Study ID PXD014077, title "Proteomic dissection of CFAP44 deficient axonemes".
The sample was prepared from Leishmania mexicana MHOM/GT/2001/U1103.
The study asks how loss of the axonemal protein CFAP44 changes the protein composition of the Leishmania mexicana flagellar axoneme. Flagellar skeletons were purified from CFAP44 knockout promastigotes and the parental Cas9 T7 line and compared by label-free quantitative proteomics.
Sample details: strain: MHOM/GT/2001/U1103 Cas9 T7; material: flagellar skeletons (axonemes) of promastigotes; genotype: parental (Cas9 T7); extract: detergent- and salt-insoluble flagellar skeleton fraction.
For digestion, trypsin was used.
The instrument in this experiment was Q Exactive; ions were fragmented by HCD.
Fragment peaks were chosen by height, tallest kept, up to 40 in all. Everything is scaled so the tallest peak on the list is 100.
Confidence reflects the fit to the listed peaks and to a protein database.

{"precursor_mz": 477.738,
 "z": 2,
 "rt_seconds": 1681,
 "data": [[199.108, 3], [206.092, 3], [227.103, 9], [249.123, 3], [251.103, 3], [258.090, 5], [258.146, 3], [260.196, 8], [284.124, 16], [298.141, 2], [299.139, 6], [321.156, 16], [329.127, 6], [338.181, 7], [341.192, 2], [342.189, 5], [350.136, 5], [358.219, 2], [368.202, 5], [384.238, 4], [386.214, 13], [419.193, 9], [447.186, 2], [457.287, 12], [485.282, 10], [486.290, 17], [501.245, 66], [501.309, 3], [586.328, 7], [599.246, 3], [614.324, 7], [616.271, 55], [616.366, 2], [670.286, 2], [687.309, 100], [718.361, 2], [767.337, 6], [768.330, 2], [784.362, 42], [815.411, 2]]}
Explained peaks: 687.31 y_5, 501.25 y_3, 616.27 y_4, 784.36 y_6, 284.12 internal PAD, 321.16 y_2-NH3, 338.18 y_2, 767.34 y_6-NH3, 350.14 internal ADY, 599.25 y_4-NH3, 670.29 y_5-NH3, 447.19 internal PADY
Call: AVPADYYR [firm, 99%]
Modified residues: none
Formula: C44H63N11O13
Calculated mass: 953.4607 Da
Backbone bonds with an ion: 5 of 7
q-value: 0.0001
Source protein: Uncharacterized protein (LMXM_31_1910, E9B2W9)
Order taken from the database: A1-V2, Y7-R8
Likely co-fragmented peptide: RAGTVEPC[Carbamidomethyl]APELK, 3+, precursor 476.58. Ions: 260.20 y_2, 386.21 b_4, 485.28 b_5, 486.29 y_4, 614.32 b_6